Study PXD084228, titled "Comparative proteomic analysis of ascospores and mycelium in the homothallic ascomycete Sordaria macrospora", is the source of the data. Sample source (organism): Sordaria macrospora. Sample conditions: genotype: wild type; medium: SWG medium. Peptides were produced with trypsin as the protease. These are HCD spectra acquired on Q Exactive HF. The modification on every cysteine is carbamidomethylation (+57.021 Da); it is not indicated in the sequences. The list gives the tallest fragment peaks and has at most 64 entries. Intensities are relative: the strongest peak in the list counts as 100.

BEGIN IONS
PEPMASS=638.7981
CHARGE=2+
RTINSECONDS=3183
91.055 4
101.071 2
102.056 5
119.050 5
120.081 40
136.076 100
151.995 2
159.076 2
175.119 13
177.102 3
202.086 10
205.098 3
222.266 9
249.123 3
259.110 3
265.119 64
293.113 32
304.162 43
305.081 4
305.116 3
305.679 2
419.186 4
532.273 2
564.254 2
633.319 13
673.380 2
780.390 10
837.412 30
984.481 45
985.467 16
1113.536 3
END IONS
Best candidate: YEFGFTLDER 99%
Theoretical neutral mass: 1275.5772 Da; Bond coverage: 8 of 9; Precursor neutral mass: 1275.582 Da; Residues whose order the peaks leave open: Y1-E2
Fragment matches:
102.056 imm E
120.081 imm F
136.076 imm Y
175.119 y1
177.102 int. FG-CO
205.098 int. FG
249.123 int. FT
265.119 a2
293.113 b2
304.162 y2
419.186 y3
532.273 y4
633.319 y5
780.390 y6
837.412 y7
984.481 y8